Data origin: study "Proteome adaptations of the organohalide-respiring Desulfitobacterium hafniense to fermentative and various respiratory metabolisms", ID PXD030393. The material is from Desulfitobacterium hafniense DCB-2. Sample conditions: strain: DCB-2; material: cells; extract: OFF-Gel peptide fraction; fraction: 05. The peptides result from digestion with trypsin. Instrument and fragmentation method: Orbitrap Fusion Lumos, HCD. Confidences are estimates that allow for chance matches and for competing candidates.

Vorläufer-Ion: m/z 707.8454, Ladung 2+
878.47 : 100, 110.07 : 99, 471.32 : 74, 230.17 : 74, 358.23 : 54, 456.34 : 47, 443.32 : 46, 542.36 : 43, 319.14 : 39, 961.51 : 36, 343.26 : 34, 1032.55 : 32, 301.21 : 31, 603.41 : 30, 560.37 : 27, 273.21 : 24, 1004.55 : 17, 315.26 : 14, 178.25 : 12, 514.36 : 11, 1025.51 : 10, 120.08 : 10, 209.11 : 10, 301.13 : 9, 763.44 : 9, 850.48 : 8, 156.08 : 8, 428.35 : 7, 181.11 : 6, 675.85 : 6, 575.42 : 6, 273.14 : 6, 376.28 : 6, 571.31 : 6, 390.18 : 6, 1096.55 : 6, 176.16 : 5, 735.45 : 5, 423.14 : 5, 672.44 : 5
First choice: [+229.1629]-LIFC[+57.0215]DM[+15.9949]AHY, 0.99
Molecular formula: C61[13C]4H96N13[15N]O17S2 | Calculated monoisotopic mass: 1413.6624 Da | Mass error: +9.8 ppm | Share of listed intensity explained: 62% | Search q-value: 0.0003 | Protein: Carboxynorspermidine decarboxylase (Dhaf_1556, B8FP81) | Location: 327-335 | Measured neutral mass: 1413.676 Da | Order not fixed by the main ion series: H8-Y9
Peak identities: 319.14 [y2]; 390.18 [y3]; 343.26 [b1]; 456.34 [b2]; 603.41 [b3]; 763.44 [b4]; 878.47 [b5]; 1025.51 [b6]; 1096.55 [b7]; 301.13 [y2-H2O]; 961.51 [b6-CH4SO]; 1032.55 [b7-CH4SO]; 315.26 [a1]; 428.35 [a2]; 575.42 [a3]; 735.45 [a4]; 850.48 [a5]; 675.85 [precursor-CH4SO^2+]; 181.11 [internal AH-CO]; 209.11 [internal AH]; 423.14 [internal FC[+57.0215]D]; 110.07 [imm(H)]; 120.08 [imm(F)]; 230.17 [intact tag]